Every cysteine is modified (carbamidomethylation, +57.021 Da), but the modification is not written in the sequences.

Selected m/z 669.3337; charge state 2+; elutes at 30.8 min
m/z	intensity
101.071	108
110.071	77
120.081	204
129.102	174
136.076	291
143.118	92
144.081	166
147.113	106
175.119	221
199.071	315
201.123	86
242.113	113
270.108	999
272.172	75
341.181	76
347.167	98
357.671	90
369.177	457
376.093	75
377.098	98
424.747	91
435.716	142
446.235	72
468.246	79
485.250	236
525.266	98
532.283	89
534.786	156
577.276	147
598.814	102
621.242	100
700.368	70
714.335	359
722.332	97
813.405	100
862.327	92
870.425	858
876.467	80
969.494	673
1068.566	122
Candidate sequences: {"(+26)-DGAVVGVHMVGDR": "90%"}
PTMs: an acetaldehyde adduct on the N-terminus; Calculated mass: 1336.6558 Da; Protein's organism: Streptomyces albidoflavus; Precursor neutral mass: 1336.653 Da; Order not shown by the fragments: G11-D12
Assigned peaks: Imm-H (110.071), y1 (175.119), b2 (199.071), a3 (242.113), b3 (270.108), a4 (341.181), y3 (347.167), y6++ (357.671), b4 (369.177), y8++ (435.716), y4 (446.235), b5 (468.246), y9++ (485.250), b6 (525.266), y10++ (534.786), y5 (577.276), y12++ (598.814), y6 (714.335), y7 (813.405), y8 (870.425), y9 (969.494), y10 (1068.566)

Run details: Peptides were generated by digestion with trypsin. Spectra were recorded on Orbitrap Exploris 480 using HCD fragmentation.